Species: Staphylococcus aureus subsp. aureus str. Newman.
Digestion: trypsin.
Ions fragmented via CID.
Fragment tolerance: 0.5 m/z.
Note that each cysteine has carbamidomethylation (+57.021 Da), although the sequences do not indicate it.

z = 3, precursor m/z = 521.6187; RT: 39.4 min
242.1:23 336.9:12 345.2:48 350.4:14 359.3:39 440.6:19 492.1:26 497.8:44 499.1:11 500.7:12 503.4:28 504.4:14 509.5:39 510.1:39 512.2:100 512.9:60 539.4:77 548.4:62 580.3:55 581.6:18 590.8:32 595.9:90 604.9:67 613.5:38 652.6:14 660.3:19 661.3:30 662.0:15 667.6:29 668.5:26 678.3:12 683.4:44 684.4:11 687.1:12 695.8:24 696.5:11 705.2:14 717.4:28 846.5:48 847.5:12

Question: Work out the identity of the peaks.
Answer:
242.1: y2 +SK(+8)
683.4: y6
846.5: y7 +Y
492.1: y8++ +H
580.3: b5
717.4: b6 +H
359.3: b6++
497.8: b8++ +YN
548.4: b9++ +T
604.9: b10++ +L
661.3: b11++ +I
705.2: b12++ +S
350.4: b6-H2O++
539.4: b9-H2O++
684.4: y6 13C
847.5: y7 13C

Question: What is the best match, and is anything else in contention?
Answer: R(+10)LANDHYNTLISK(+8)
Reliability: 0.99

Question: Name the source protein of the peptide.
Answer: Uncharacterized protein (NWMN_0993, A0A0H3K7G2), residues 142 to 154 (not unique: other genes encoding it, 1).